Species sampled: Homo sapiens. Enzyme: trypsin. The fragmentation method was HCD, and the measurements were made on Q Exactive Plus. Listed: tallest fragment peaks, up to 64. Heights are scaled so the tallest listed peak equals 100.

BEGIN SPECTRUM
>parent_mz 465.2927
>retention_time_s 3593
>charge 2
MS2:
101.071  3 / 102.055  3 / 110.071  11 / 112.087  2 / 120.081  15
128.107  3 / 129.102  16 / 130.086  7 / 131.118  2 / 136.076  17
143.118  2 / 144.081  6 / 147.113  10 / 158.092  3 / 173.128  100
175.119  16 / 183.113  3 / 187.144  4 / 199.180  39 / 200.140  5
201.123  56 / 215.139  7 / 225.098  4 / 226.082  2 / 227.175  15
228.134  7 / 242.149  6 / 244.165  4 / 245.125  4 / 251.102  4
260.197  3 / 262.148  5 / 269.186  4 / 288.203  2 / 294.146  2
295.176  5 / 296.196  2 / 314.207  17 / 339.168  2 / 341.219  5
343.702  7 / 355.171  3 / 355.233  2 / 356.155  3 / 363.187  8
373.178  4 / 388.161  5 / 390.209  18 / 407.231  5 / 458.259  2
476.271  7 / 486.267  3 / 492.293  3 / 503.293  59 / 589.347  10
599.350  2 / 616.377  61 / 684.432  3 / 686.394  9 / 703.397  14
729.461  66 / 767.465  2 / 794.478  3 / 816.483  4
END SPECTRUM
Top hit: SLLLIQSR 0.99
PTMs: none | Elemental formula: C41H76N12O12 | Calculated mass: 928.5706 Da | Error: +0.3 ppm | Bonds covered: 6 of 7 | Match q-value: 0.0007 | Source protein: Protein phosphatase EYA3 (EYA3, Q99504) | Location: 466-473 | Taxon: Homo sapiens
Ion assignments:
m/z 101.071: Imm-Q
m/z 112.087: Imm-R-17
m/z 158.092: y(1)-17
m/z 173.128: a(2)
m/z 175.119: y(1)
m/z 183.113: b(2)-18
m/z 201.123: b(2)
m/z 242.149: int. IQ
m/z 245.125: y(2)-17
m/z 262.148: y(2)
m/z 296.196: b(3)-18
m/z 314.207: b(3)
m/z 355.233: int. LIQ
m/z 390.209: y(3)
m/z 486.267: y(4)-17
m/z 503.293: y(4)
m/z 599.350: y(5)-17
m/z 616.377: y(5)
m/z 729.461: y(6)
Probable co-eluting peptide: IINILTDK/2 at m/z 465.29, with y(1) 147.113, b(2) 227.175, b(3) 341.219, y(3) 363.187, y(4) 476.271, y(6) 703.397, y(7) 816.483